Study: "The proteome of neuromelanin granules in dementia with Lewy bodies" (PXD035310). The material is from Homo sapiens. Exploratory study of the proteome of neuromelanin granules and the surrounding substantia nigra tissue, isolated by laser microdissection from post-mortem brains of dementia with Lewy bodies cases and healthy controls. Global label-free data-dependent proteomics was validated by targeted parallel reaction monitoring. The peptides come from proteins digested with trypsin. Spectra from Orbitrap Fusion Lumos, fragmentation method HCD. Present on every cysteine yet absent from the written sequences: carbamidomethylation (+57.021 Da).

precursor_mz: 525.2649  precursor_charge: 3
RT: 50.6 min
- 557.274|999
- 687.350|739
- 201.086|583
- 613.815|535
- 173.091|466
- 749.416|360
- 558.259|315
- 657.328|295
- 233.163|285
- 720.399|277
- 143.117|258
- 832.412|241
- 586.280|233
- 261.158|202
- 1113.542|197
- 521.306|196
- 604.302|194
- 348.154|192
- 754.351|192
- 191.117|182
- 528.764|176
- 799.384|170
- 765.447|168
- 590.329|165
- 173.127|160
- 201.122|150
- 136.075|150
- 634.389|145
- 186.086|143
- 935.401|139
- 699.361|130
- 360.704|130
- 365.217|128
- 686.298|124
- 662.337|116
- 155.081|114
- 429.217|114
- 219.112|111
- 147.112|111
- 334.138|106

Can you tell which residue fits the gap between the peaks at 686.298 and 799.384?
Spacing 113.086 -> leucine or isoleucine (L/I), residue mass 113.084.

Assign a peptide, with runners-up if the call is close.
AEFLGSGLLQHNCK (confidence 99%)

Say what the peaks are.
557.274: y10^2
687.350: y12^2
201.086: b2
613.815: y11^2
173.091: a2
233.163: internal FL-CO
261.158: internal FL
1113.542: y10
348.154: b3
528.764: y9^2
799.384: y6
686.298: y5
147.112: y1

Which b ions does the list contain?
b2 and b3.

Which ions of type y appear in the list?
y1, y5, y6, y9, y10, y11 and y12.

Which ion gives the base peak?
That peak, m/z 557.274, is y10^2: the last 10 residues (GSGLLQHNCK), charge 2+.